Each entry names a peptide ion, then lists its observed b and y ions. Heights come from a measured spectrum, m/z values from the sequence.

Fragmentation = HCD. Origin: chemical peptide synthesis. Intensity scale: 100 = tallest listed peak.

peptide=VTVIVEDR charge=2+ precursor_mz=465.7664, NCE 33
175.119 ... 43 y1
201.123 ... 37 b2
290.146 ... 24 y2
300.192 ... 3 b3
316.174 ... 2 y5++
413.276 ... 3 b4
419.188 ... 16 y3
518.257 ... 79 y4
631.341 ... 100 y5
730.409 ... 86 y6
831.457 ... 32 y7

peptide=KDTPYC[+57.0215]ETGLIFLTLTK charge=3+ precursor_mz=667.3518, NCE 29
147.113 ... 5 y1
244.129 ... 4 b2
248.160 ... 13 y2
303.150 ... 2 b5++
345.177 ... 11 b3
361.245 ... 10 y3
361.726 ... 6 y6++
383.165 ... 2 b6++
418.268 ... 9 y7++
442.230 ... 3 b4
447.687 ... 2 b7++
462.292 ... 29 y4
498.211 ... 5 b8++
526.721 ... 6 b9++
575.376 ... 35 y5
583.263 ... 12 b10++
605.293 ... 12 b5
639.805 ... 5 b11++
713.340 ... 3 b12++
722.445 ... 100 y6
765.324 ... 8 b6
820.405 ... 2 b14++
828.439 ... 2 y14++
835.529 ... 51 y7
894.366 ... 12 b7
948.613 ... 7 y8
995.414 ... 5 b8
1005.634 ... 19 y9
1052.435 ... 30 b9
1106.682 ... 8 y10
1165.519 ... 36 b10
1235.725 ... 3 y11
1278.604 ... 7 b11
1425.672 ... 2 b12

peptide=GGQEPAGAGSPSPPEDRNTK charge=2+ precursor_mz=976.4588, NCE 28
243.109 ... 6 b3
248.160 ... 1 y2
362.203 ... 1 y3
372.151 ... 9 b4
469.204 ... 1 b5
518.305 ... 15 y4
540.241 ... 5 b6
597.263 ... 4 b7
633.331 ... 7 y5
668.300 ... 16 b8
706.842 ... 4 y14++
725.321 ... 5 b9
790.887 ... 100 y16++
812.353 ... 17 b10
855.408 ... 11 y17++
859.427 ... 3 y7
903.406 ... 8 b19++
919.437 ... 4 y18++
956.480 ... 30 y8
996.438 ... 16 b12
1043.512 ... 4 y9
1140.564 ... 27 y10
1227.596 ... 6 y11
1284.618 ... 16 y12
1319.586 ... 2 b15
1355.655 ... 3 y13
1412.676 ... 6 y14
1434.613 ... 4 b16
1580.766 ... 6 y16

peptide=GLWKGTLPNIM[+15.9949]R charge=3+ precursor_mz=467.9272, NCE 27
171.113 ... 7 b2
175.119 ... 6 y1
218.123 ... 1 y3++
322.154 ... 10 y2
323.671 ... 100 y5++
357.192 ... 3 b3
380.213 ... 1 y6++
427.250 ... 2 b8++
435.238 ... 23 y3
485.287 ... 15 b4
523.295 ... 7 y9++
542.309 ... 2 b5
549.281 ... 32 y4
616.334 ... 17 y10++
643.356 ... 33 b6
646.334 ... 60 y5
756.440 ... 33 b7
759.418 ... 1 y6
853.493 ... 3 b8
917.487 ... 8 y8
967.536 ... 2 b9

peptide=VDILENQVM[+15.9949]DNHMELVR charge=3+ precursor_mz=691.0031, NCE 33
175.119 ... 71 y1
215.103 ... 100 b2
274.187 ... 21 y2
328.187 ... 100 b3
387.271 ... 37 y3
392.710 ... 3 y6++
441.271 ... 7 b4
449.732 ... 10 y7++
507.245 ... 9 y8++
516.314 ... 35 y4
580.763 ... 32 y9++
630.297 ... 43 y10++
647.354 ... 39 y5
694.326 ... 18 y11++
751.348 ... 65 y12++
784.413 ... 39 y6
812.415 ... 5 b7
815.869 ... 63 y13++
872.411 ... 49 y14++
898.456 ... 34 y7
928.953 ... 11 y15++
986.467 ... 8 y16++
1013.483 ... 39 y8
1160.519 ... 49 y9
1259.587 ... 23 y10
1387.646 ... 5 y11
1501.689 ... 3 y12

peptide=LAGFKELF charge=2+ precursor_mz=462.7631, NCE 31
166.086 ... 83 y1
185.128 ... 100 b2
242.150 ... 13 b3
279.170 ... 31 y2
517.313 ... 10 b5
536.308 ... 54 y4
646.356 ... 92 b6
683.376 ... 11 y5
740.398 ... 65 y6
759.440 ... 18 b7
811.435 ... 60 y7

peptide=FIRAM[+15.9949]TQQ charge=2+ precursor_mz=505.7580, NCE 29
147.076 ... 100 y1
261.160 ... 17 b2
275.135 ... 10 y2
318.170 ... 8 b5++
368.694 ... 22 b6++
417.261 ... 20 b3
432.723 ... 24 b7++
635.333 ... 62 b5
736.381 ... 39 b6
750.356 ... 17 y6
864.440 ... 98 b7

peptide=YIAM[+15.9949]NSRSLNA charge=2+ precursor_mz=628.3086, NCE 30
204.098 ... 17 y2
277.155 ... 43 b2
348.192 ... 16 b3
490.235 ... 12 y9++
647.347 ... 6 y6
761.390 ... 26 y7
908.425 ... 23 y8
979.463 ... 100 y9
1052.519 ... 13 b9

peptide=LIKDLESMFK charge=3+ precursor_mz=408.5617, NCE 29
147.113 ... 54 y1
227.175 ... 13 b2
235.652 ... 3 b4++
256.630 ... 2 y4++
294.181 ... 97 y2
355.270 ... 1 b3
356.716 ... 2 b6++
425.222 ... 24 y3
470.297 ... 28 b4
499.255 ... 71 y8++
512.254 ... 93 y4
555.797 ... 17 y9++
583.381 ... 13 b5
641.296 ... 27 y5
712.424 ... 2 b6
754.380 ... 27 y6
799.456 ... 2 b7
869.407 ... 100 y7
997.502 ... 18 y8